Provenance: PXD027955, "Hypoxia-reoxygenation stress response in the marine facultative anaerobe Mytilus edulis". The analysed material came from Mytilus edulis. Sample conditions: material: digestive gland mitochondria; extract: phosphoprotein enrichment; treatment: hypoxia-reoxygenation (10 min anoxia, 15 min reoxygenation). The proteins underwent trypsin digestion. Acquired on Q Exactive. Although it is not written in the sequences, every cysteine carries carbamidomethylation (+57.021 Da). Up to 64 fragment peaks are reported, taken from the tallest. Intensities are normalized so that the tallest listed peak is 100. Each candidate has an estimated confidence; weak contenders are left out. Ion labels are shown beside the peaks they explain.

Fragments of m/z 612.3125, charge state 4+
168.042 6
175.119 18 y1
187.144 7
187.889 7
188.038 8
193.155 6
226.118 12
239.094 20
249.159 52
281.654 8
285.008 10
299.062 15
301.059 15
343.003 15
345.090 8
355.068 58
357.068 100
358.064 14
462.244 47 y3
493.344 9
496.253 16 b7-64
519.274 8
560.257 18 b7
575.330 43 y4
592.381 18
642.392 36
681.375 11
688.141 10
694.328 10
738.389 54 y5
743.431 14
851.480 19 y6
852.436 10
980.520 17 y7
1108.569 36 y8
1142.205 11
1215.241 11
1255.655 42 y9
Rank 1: GM[Oxidation]AGAGVLAGFDKFQELYITWR
Confidence in the match: strong
Elemental formula: C113H168N28O31S | Mass error: +2.4 ppm | Share of listed intensity explained: 38% | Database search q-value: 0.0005 | Protein's organism: Mytilus edulis | Residues whose order the peaks leave open: G1-V7, L8-K13, T20-W21